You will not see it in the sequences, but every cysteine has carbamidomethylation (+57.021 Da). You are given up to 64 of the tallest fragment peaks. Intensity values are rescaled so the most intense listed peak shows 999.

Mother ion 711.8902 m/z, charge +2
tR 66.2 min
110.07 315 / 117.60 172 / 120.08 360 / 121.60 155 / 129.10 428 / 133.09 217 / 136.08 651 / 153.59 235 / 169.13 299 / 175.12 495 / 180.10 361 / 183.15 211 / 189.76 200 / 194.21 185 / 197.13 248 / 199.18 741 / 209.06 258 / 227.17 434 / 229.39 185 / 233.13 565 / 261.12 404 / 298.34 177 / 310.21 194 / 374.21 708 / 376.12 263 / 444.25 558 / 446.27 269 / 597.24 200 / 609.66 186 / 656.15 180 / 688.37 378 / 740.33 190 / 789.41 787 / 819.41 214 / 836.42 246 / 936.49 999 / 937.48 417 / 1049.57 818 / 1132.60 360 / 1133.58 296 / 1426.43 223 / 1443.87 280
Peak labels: 175.12 y(1); 446.27 y(4); 688.37 y(6); 789.41 y(7); 936.49 y(8); 1049.57 y(9); 227.17 b(2); 374.21 b(3); 1132.60 y(10)-CH4SO; 310.21 b(3)-CH4SO; 199.18 a(2); 120.08 F immonium
Assignment: LIM[Oxidation]LFTNQASIR
Confidence in the match: 0.99
Lower-ranked matches: none
Molecular formula: C63H107N17O18S
Calculated mass: 1421.7701 Da
Backbone bonds with an ion: 7 of 11
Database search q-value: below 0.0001
Organism: Nitrospira moscoviensis
Observed mass: 1421.766 Da
Stretches of unproven order: N7-Q8, A9-I11

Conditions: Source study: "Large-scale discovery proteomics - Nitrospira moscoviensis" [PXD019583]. The sample was obtained from Nitrospira moscoviensis. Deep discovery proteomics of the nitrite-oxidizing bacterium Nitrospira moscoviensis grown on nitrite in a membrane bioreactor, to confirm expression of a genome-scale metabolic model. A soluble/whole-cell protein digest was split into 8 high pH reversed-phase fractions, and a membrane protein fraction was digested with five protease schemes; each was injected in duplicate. Enzymatic digestion was performed using trypsin. MS/MS acquired on Q Exactive.